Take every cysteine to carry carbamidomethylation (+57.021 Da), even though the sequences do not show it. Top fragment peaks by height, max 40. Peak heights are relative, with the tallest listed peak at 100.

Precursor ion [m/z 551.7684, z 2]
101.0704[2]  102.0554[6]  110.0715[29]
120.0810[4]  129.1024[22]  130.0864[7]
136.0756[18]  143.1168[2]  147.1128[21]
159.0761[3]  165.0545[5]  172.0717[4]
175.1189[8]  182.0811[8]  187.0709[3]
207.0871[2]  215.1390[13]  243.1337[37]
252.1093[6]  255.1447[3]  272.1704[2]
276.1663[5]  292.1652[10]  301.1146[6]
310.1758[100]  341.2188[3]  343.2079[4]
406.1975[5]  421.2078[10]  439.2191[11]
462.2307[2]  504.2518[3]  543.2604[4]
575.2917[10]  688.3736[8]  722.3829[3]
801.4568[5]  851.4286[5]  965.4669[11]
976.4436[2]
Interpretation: HNEFIGETR
Match confidence: very strong
Modified residues: none
Chemical formula: C47H71N15O16
Precursor error: +1.7 ppm
Bond coverage: 6 of 8
Interpreted peaks:
- 110.0715: H immonium
- 965.4669: y8
- 175.1189: y1
- 102.0554: E immonium
- 252.1093: b2
- 276.1663: y2
- 851.4286: y7
- 120.0810: F immonium
- 722.3829: y6
- 462.2307: y4

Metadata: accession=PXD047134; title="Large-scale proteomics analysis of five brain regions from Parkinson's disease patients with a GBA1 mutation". The sample is from Homo sapiens. Conditions of this sample: material: brain tissue; clinical group: idiopathic Parkinson's disease. The proteins underwent trypsin digestion. The measurements used Q Exactive HF as the mass spectrometer and HCD for fragmentation.